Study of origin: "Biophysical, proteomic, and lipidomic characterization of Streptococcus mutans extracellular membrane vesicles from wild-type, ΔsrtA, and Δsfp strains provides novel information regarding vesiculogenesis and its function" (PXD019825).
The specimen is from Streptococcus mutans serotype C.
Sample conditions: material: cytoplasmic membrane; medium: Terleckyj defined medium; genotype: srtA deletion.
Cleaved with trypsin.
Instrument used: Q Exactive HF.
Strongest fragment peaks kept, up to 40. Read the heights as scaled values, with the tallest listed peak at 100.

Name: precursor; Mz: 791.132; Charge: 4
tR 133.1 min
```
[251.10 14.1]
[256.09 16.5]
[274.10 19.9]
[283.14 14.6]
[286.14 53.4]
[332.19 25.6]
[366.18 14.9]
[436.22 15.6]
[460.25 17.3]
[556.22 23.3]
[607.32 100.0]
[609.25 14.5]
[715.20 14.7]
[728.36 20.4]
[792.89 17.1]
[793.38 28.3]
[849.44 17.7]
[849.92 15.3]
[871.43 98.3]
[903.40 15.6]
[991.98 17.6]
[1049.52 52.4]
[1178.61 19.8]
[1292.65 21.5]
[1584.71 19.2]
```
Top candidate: ASDYTAFFYLGDLIEYDKTNNIFQNAK
Chance of being right: 0.90
Mods: none; Calculated mass: 3160.5029 Da; Cleavages seen: 12 of 26; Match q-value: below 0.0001; Taxon: Streptococcus mutans; Neutral mass: 3160.499 Da; Order taken from the database: A1-D3, Y4-A6, Y9-L10, G11-L13, D17-K18, T19-I22, N25-K27
Annotation: y5 at 607.32, internal LGD at 286.14, y9 at 1049.52, y3 at 332.19, y11 at 1292.65, y12²⁺ at 728.36, b3 at 274.10, y14²⁺ at 849.44, y17²⁺ at 991.98, y4 at 460.25, y13²⁺ at 792.89, b3-H2O at 256.09, b8 at 903.40, internal AFF at 366.18, b6 at 609.25